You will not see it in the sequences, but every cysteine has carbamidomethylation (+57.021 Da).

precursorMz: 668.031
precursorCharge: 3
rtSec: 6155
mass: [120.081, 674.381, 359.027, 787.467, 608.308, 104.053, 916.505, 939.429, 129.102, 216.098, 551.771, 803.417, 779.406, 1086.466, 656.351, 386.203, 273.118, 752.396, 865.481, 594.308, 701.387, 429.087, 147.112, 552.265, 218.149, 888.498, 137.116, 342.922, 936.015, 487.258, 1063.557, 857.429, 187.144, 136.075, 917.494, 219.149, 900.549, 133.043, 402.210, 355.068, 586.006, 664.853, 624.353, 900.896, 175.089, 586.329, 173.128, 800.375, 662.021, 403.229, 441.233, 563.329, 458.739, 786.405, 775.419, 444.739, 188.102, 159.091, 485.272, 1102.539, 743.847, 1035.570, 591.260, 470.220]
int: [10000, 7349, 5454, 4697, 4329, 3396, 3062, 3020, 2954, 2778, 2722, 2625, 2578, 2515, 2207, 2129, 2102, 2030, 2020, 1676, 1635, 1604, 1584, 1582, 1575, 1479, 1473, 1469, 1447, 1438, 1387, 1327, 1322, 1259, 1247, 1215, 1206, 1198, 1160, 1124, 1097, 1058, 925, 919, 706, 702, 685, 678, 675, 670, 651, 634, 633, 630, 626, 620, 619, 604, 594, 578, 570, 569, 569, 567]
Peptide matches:
  MN(+0.98)GRKQSLGELIGTLNAAK [75%]
  MNGRKQ(+0.98)SLGELIGTLNAAK [15%]
Protein match: Triosephosphate isomerase (TPI1, P60174); Taxon: Homo sapiens; Observed mass: 2001.071 Da
Labelled peaks (top candidate): 147.112 is y1+; 218.149 is y2+; 403.229 is y4+; 674.381 is y7+; 787.467 is y8+; 900.549 is y9+; 586.006 is y17+++; 936.015 is y18++; 458.739 is b8++; 1102.539 is b10+; 551.771 is b10++; 608.308 is b11++; 664.853 is b12++; 129.102 is y1-H2O+; 386.203 is y4-NH3+; 662.021 is precursor-H2O+++; 104.053 is immonium M

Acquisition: Sample from Homo sapiens. The sample: material: UPS1 protein standard spike-in; dose: 100 fmol UPS1; method: Q Exactive shotgun LC-MS/MS. Peptides were generated by digestion with trypsin. Spectra were acquired by HCD fragmentation.